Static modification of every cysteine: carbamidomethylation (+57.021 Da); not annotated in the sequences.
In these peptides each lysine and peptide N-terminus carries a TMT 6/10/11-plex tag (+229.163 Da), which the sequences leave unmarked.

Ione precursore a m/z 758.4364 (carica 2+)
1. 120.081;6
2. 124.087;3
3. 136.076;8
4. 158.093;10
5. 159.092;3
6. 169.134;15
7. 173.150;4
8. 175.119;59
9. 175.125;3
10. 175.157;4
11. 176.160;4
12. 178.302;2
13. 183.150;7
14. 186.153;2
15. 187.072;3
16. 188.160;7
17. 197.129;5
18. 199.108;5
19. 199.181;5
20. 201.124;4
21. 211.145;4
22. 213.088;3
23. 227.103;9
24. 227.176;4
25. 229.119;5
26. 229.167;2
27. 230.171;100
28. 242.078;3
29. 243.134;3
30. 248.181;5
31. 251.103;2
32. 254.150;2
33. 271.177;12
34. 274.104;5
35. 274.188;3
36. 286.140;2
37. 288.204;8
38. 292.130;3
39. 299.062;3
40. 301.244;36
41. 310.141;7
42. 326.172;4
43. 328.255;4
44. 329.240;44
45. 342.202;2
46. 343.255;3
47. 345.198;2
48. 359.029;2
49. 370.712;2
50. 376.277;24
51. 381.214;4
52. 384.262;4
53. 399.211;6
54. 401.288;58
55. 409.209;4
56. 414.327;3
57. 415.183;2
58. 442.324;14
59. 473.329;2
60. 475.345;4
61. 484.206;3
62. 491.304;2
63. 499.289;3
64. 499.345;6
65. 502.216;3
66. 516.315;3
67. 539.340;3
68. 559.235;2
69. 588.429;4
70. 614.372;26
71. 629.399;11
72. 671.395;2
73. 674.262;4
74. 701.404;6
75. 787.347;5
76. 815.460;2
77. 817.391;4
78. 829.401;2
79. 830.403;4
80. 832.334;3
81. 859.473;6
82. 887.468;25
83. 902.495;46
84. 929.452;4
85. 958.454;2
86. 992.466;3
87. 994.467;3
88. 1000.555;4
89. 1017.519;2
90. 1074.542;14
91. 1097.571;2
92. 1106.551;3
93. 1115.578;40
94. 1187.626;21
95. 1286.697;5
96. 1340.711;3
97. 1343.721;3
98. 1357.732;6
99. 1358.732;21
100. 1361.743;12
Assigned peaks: 175.119 [y1 +R], 288.204 [y2 +L], 401.288 [y3 +I], 516.315 [y4 +D], 629.399 [y5 +L], 815.460 [y7 +GE], 902.495 [y8 +S], 1017.519 [y9 +D], 1074.542 [y10 +G], 1187.626 [y11 +L], 329.240 [b1 +V], 442.324 [b2 +L], 499.345 [b3 +G], 614.372 [b4 +D], 701.404 [b5 +S], 887.468 [b7 +GE], 1000.555 [b8 +L], 1115.578 [b9 +D], 158.093 [y1-NH3], 271.177 [y2-NH3], 384.262 [y3-NH3], 499.289 [y4-NH3], 1097.571 [b9-H2O], 301.244 [a1], 414.327 [a2], 859.473 [a7], 187.072 [int(GE)], 199.181 [int(IL-CO)], 201.124 [int(LD-CO)], 227.176 [int(IL)], 229.119 [int(LD)], 243.134 [int(EL)], 274.104 [int(SGE)], 286.140 [int(LGD)], 342.202 [int(LDI)], 415.183 [int(GELD)], 230.171 [cleaved tag]
Suggested sequence: VLGDSGELDILR
ID confidence: high
Chemical formula: C63[13C]4H115N16[15N]O22 | Calculated mass: 1514.8507 Da | Precursor error: +5.0 ppm | Share of listed intensity explained: 67% | Bond coverage: 10 of 11 | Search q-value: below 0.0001 | Taxon: Mus musculus | Residues the ladder does not order: G6-E7

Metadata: The sample derives from Mus musculus. Conditions of this sample: material: spinal cord, Triton X-100 insoluble fraction; extract: 0.5% Triton X-100 insoluble fraction. Digestion protease: trypsin. Acquired on Orbitrap Fusion Lumos.